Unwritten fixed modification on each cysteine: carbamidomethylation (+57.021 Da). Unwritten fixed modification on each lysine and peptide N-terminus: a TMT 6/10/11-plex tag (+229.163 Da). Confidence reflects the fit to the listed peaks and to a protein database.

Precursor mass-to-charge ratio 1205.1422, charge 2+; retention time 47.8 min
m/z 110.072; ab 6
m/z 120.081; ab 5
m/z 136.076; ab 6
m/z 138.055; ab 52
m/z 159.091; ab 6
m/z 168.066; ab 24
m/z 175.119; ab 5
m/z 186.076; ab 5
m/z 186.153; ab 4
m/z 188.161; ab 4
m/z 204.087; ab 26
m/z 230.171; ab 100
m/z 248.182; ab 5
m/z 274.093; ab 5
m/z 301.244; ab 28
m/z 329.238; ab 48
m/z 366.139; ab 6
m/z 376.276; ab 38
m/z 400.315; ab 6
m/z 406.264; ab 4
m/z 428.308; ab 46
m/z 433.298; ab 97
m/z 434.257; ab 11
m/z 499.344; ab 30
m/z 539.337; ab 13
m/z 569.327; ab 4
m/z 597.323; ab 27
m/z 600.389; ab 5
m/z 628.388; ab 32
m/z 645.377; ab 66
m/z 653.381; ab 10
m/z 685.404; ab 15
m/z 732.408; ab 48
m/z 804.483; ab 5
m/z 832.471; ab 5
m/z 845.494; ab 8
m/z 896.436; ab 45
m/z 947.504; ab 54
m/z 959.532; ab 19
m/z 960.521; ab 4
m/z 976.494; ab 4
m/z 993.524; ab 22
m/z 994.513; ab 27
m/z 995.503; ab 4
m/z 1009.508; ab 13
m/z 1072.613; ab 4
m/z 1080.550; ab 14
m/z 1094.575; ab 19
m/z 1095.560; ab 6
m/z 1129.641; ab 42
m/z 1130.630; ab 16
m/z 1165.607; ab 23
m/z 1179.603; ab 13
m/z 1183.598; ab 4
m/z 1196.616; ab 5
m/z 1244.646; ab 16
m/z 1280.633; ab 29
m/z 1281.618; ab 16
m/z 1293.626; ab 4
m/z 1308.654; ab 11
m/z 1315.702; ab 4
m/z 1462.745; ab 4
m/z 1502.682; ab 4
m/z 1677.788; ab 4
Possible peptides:
  VVAEGFDFAN(+0.98)GINISPDGK | 99%
Modified residues: deamidation on N10
Chemical formula: C103[13C]8H171N23[15N]2O34
Explained intensity: 63%
Backbone bonds with an ion: 17 of 18
Protein: Serum paraoxonase/arylesterase 1 (PON1, P27169)
Location: 215-233
Matched peaks: 120.081 -> F immonium, 230.171 -> intact tag, 301.244 -> a1, 329.238 -> b1, 376.276 -> y1, 400.315 -> a2, 428.308 -> b2, 433.298 -> y2, 499.344 -> b3, 600.389 -> a4, 628.388 -> b4, 645.377 -> y4, 685.404 -> b5, 732.408 -> y5, 804.483 -> a6, 832.471 -> b6, 845.494 -> y6, 947.504 -> b7, 959.532 -> y7, 1072.613 -> y8, 1094.575 -> b8, 1129.641 -> y9, 1165.607 -> b9, 1196.616 -> prec-17^2, 1280.633 -> b10, 1315.702 -> y11

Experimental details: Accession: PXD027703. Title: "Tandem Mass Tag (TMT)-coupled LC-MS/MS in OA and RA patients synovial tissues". The sample was taken from Homo sapiens. Experimental condition: run type: fraction series; material: synovial tissue; mixed groups: rheumatoid arthritis pools and osteoarthritis pools; extract: high pH reversed-phase peptide fraction. The peptides come from proteins digested with trypsin. Precursors were fragmented using HCD; instrument: Q Exactive.